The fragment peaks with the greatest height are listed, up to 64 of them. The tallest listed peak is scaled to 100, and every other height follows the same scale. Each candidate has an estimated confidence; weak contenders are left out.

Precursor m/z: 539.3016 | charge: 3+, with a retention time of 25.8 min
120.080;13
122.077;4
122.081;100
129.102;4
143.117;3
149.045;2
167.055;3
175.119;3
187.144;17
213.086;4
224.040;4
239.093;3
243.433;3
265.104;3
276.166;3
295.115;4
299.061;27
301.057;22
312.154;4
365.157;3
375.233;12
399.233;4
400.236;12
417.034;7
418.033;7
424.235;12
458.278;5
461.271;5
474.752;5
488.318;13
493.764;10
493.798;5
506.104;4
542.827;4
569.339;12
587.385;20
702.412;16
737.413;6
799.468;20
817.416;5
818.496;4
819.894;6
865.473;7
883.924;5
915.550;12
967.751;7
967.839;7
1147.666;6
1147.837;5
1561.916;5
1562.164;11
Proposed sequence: LRELGM[+15.9949]TPDVLVTR (0.99)
Mods: oxidation on M6 | Elemental formula: C69H122N20O22S | Monoisotopic mass: 1614.8763 Da | Bonds covered: 9 of 13 | Precursor neutral mass: 1614.883 Da
What each peak is:
ion	m/z
y1	175.119
y2	276.166
int. PDV	312.154
y3	375.233
b3	399.233
y7^2	400.236
y4	488.318
b5	569.339
y5	587.385
y6	702.412
y7	799.468
b7	817.416

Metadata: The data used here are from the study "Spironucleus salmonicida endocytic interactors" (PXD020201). The sample originates from Spironucleus salmonicida. The study looks at the endocytic system of Giardia lamblia and related metamonads, including clathrin heavy chain (CHC) and light chain across lineages. For Spironucleus salmonicida, HA-tagged CHC interactors were identified by native (non-cross-linked) co-immunoprecipitation, with co-IPs from non-transgenic wild-type parasites as controls. The sample: extract: native anti-HA co-immunoprecipitation eluate. Digestion of the proteins employed trypsin. These spectra were measured on Orbitrap Fusion Lumos.